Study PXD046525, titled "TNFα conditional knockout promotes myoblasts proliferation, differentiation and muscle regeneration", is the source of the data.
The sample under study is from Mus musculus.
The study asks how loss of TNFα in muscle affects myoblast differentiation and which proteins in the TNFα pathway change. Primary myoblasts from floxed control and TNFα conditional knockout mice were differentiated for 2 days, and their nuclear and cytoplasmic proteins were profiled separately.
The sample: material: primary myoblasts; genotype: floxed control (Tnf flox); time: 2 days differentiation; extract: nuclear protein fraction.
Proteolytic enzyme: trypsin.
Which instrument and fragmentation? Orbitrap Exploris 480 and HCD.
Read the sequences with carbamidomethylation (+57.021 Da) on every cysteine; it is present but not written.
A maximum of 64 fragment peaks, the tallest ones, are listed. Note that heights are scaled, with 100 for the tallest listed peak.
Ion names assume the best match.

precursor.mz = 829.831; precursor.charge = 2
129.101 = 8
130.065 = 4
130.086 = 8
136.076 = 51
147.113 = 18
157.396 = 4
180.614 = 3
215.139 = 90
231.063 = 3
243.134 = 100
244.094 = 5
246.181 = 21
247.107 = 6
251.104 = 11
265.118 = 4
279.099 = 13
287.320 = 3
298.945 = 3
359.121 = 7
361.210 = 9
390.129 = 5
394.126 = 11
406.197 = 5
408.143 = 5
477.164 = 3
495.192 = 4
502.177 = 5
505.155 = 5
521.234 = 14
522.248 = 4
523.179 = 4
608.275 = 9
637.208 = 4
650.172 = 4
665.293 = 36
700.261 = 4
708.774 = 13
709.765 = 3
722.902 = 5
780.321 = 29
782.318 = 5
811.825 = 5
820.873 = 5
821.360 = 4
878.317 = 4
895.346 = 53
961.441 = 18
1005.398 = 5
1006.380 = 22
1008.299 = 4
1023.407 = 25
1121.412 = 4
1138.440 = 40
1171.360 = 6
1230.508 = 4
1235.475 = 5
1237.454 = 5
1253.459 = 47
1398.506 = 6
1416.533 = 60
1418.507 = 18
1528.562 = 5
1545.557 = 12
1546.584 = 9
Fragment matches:
- y1, 147.113
- y2, 246.181
- y3, 361.210
- y5, 608.275
- y6, 665.293
- y7, 780.321
- y8, 895.346
- y9, 1023.407
- y10, 1138.440
- y11, 1253.459
- y12, 1416.533
- y13, 1545.557
- b2, 243.134
- b3, 406.197
- y1-H2O, 129.101
- y1-NH3, 130.086
- y8-NH3, 878.317
- y9-H2O, 1005.398
- y9-NH3, 1006.380
- y12-H2O, 1398.506
- a2, 215.139
- int DD, 231.063
- int DQ, 244.094
- int YD-CO, 251.104
- int YD, 279.099
- int DDQ, 359.121
- int EYD-H2O, 390.129
- int YDD, 394.126
- int EYD, 408.143
- immonium Y, 136.076
Putative peptide: IEYDDQN(deam)DGSCDVK, 99%
Modifications: deamidation on N7
Molecular formula: C66H99N17O31S
Species: Mus musculus
Neutral mass: 1657.647 Da